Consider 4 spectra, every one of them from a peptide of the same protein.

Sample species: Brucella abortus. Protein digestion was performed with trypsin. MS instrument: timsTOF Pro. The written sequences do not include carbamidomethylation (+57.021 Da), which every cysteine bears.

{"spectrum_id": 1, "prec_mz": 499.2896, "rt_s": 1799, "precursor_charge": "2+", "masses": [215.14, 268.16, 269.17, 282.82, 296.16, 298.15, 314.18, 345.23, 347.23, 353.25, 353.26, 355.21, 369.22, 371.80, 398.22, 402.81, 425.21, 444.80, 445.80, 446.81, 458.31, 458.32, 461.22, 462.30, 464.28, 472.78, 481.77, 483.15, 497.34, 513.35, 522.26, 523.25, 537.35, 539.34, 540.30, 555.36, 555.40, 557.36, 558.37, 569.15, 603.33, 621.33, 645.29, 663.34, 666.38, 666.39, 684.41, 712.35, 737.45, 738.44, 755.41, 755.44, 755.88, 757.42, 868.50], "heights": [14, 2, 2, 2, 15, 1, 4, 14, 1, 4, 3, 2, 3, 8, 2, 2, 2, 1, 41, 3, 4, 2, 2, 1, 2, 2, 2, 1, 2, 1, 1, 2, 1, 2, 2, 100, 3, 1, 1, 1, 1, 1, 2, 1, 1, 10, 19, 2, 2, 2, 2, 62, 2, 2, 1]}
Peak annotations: 215.14 [a(2)], 296.16 [b(3)-H2O], 314.18 [b(3)], 345.23 [y(3)], 369.22 [y(7)-H2O 2+], 425.21 [b(4)-H2O], 458.31 [y(4)], 522.26 [b(5)-H2O], 555.36 [y(5)], 666.39 [y(6)-H2O], 684.41 [y(6)], 755.44 [y(7)]
Likeliest peptide: EIAEPLGIR (confident, 99%)

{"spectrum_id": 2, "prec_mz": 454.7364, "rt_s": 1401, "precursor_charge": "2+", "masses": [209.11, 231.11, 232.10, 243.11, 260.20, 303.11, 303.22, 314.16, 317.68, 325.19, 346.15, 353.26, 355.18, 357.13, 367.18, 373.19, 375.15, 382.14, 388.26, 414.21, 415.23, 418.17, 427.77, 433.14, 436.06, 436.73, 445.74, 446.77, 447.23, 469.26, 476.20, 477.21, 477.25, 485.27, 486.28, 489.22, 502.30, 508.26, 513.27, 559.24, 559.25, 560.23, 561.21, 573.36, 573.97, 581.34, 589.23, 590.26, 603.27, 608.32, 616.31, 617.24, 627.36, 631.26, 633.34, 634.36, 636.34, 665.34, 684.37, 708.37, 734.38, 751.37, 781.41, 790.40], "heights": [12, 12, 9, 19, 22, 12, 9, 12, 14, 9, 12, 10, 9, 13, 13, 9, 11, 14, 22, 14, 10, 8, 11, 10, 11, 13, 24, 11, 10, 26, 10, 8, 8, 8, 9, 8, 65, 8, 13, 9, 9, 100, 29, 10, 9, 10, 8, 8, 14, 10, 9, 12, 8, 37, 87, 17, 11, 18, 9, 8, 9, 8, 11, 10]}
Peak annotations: 260.20 [y(2)], 303.11 [MNG internal], 388.26 [y(4)], 445.74 [precursor-H2O 2+], 485.27 [y(5)-NH3], 502.30 [y(5)], 560.23 [b(5)-H2O], 561.21 [b(5)-NH3], 616.31 [y(6)-NH3], 631.26 [b(6)-H2O], 633.34 [y(6)]
Likeliest peptide: QFMNGALK (confident, 99%)

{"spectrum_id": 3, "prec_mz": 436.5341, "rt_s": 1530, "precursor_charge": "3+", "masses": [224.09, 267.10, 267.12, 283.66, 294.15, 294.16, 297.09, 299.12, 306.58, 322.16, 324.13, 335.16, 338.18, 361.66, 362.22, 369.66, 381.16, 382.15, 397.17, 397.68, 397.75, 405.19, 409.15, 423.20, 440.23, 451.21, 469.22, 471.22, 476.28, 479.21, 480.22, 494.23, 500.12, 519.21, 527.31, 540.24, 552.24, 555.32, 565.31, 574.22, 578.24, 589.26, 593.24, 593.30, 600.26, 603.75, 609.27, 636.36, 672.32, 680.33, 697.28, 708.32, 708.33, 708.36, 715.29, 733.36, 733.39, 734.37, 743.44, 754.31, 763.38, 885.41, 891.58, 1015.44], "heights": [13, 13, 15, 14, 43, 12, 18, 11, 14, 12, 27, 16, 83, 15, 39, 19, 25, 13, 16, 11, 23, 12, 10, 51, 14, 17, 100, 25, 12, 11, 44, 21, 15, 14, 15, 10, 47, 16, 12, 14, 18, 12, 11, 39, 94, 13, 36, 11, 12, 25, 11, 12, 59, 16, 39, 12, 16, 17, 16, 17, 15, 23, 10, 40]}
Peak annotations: 294.15 [b(3)], 324.13 [GHE internal], 338.18 [y(2)], 405.19 [b(4)-H2O], 423.20 [b(4)], 451.21 [y(3)-H2O], 469.22 [y(3)], 480.22 [b(5)], 593.30 [b(6)], 600.26 [y(4)], 680.33 [a(7)], 697.28 [y(5)-H2O], 708.33 [b(7)], 715.29 [y(5)], 885.41 [y(7)]
Likeliest peptide: VGHEGLDMMYR (confident, 99%)

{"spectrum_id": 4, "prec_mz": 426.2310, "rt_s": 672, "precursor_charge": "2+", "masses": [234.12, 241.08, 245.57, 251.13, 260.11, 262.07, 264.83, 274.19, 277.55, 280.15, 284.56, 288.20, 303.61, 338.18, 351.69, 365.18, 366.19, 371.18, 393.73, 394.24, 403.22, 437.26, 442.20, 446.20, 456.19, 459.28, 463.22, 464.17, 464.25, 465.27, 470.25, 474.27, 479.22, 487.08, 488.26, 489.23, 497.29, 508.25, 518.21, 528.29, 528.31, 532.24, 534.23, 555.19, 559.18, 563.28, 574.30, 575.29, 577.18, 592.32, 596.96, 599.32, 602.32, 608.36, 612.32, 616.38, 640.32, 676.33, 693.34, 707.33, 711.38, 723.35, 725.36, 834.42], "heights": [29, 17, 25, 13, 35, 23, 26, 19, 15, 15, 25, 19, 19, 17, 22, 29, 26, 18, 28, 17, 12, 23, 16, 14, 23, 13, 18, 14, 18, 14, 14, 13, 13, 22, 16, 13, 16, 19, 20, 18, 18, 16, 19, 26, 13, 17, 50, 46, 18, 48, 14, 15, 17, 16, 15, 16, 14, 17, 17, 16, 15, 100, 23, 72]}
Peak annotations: 365.18 [y(3)], 371.18 [b(3)-NH3], 446.20 [MQVS internal], 464.25 [y(4)], 470.25 [b(4)-NH3], 574.30 [b(5)], 575.29 [y(5)-NH3], 592.32 [y(5)], 723.35 [y(6)]
Likeliest peptide: KMQVSMK (probable, 90%)

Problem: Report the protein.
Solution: Glutamate--cysteine ligase (BruAb2_0469, Q578P3).

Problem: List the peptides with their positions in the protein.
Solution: EIAEPLGIR (126-134), VGHEGLDMMYR (167-177), KMQVSMK (196-202), QFMNGALK (284-291).

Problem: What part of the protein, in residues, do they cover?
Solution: Coverage = 35/457 residues = 8%.